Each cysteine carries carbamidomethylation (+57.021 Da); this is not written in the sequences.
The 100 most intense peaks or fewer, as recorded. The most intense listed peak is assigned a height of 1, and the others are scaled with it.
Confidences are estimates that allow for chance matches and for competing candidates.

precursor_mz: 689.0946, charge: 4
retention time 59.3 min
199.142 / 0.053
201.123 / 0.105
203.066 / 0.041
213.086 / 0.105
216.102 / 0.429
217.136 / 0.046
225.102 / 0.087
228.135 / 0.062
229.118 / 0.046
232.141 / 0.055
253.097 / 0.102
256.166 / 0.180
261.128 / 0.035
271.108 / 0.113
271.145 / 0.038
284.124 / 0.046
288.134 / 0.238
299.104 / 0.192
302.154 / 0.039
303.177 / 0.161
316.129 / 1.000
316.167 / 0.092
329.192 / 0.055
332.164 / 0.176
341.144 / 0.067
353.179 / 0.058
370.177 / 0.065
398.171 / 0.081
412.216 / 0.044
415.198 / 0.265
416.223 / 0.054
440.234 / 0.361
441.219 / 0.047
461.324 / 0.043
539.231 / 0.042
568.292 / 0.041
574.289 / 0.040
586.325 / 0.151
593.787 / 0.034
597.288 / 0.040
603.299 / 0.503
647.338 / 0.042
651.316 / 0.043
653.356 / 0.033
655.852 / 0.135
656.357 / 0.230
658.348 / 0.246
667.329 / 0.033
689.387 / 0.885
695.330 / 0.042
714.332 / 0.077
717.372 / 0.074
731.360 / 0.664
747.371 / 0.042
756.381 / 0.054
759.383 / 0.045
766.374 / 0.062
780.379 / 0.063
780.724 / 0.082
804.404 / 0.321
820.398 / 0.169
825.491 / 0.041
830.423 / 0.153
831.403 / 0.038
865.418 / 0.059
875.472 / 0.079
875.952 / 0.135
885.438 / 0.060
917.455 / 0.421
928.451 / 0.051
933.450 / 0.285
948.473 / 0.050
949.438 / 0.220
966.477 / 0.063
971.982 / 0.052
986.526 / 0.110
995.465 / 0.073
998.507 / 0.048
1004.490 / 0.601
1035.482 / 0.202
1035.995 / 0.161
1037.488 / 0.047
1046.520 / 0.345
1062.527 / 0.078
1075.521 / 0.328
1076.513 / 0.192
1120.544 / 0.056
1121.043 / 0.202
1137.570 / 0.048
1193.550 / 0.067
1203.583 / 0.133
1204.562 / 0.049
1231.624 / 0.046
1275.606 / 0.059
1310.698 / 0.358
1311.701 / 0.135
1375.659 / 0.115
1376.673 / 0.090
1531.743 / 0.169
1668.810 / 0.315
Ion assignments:
| m/z | ion |
|---|---|
| 199.14 | int(VV) |
| 201.12 | int(VT) |
| 228.14 | int(VQ) |
| 229.12 | int(EV) |
| 232.14 | y2 |
| 256.17 | int(VVG) |
| 288.13 | a2 |
| 302.15 | y5 2+ |
| 303.18 | y3 |
| 316.13 | b2 |
| 415.20 | b3 |
| 440.23 | y4 |
| 593.79 | y11-NH3 2+ |
| 603.30 | y5 |
| 714.33 | y6-NH3 |
| 731.36 | y6 |
| 747.37 | y22 3+ |
| 766.37 | y15 2+ |
| 780.38 | y23 3+ |
| 830.42 | y7 |
| 831.40 | b16-NH3 2+ |
| 917.46 | y8 |
| 1004.49 | y9 |
| 1035.48 | y20 2+ |
| 1075.52 | y10 |
| 1120.54 | y22 2+ |
| 1203.58 | y11 |
| 1204.56 | b11-H2O |
| 1275.61 | y25-NH3 2+ |
| 1375.66 | y13 |
| 1376.67 | y13 13C |
| 1531.74 | y15 |
| 1668.81 | y16 |
Best candidate: WEVVGLGASWHGVTAQASSVQYHAGR
Certainty: 99%
Modifications: none; Molecular formula: C123H181N37O36; Theoretical neutral mass: 2752.3470 Da; Precursor mass error: +0.8 ppm; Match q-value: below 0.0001; Protein: 2,2-dialkylglycine decarboxylase (SMACR_07315, A0A8S8ZDS0); Measured neutral mass: 2752.349 Da; Residues whose order the peaks leave open: W1-E2, G5-L6, G7-W10, G12-V13, T14-A15, G25-R26

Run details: Sampled organism(s): Sordaria macrospora. Digestion of the proteins employed trypsin.